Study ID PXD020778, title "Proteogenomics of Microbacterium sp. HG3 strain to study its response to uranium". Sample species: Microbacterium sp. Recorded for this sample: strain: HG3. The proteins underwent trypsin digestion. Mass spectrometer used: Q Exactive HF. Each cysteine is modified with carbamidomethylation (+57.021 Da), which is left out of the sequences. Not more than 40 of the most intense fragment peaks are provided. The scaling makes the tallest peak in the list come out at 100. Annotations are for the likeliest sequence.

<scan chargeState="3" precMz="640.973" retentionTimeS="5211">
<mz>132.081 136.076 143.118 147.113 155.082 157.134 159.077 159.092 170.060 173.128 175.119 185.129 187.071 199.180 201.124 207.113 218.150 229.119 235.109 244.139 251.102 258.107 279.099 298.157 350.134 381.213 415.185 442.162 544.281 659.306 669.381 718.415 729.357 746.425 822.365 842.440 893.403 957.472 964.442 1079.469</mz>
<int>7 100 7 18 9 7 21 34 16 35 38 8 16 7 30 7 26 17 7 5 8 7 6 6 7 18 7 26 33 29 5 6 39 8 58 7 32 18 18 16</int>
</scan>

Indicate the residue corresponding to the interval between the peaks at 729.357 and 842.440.
Taking the difference yields 113.083, in agreement with leucine or isoleucine (L/I), residue mass 113.084.

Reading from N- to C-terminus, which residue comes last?
Lysine, symbol K.

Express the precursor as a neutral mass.
The value is 1919.897 Da, the product of (m/z − 1.00728) and 3.

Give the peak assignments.
147.113 [y1 +K], 218.150 [y2 +A], 381.213 [y3 +Y], 544.281 [y4 +Y], 659.306 [y5 +D], 822.365 [y6 +Y], 893.403 [y7 +A], 964.442 [y8 +A], 1079.469 [y9 +D], 729.357 [b6], 842.440 [b7 +L], 957.472 [b8 +D], 201.124 [y2-NH3], 298.157 [b2-NH3], 157.134 [int. AL-CO], 159.077 [int. DA-CO], 185.129 [int. AL], 187.071 [int. DA], 207.113 [int. AY-CO], 229.119 [int. LD], 235.109 [int. AY], 251.102 [int. YD-CO], 258.107 [int. DAA], 279.099 [int. YD], 350.134 [int. AYD], 415.185 [int. VDEA], 442.162 [int. YDY], 136.076 [immonium Y], 159.092 [immonium W]

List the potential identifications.
WKVDEALDAAYDYYAK - very strong

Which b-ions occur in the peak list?
b6, b7 and b8.

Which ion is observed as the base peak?
Ion: immonium Y. m/z: 136.076. Corresponds to the immonium ion of tyrosine.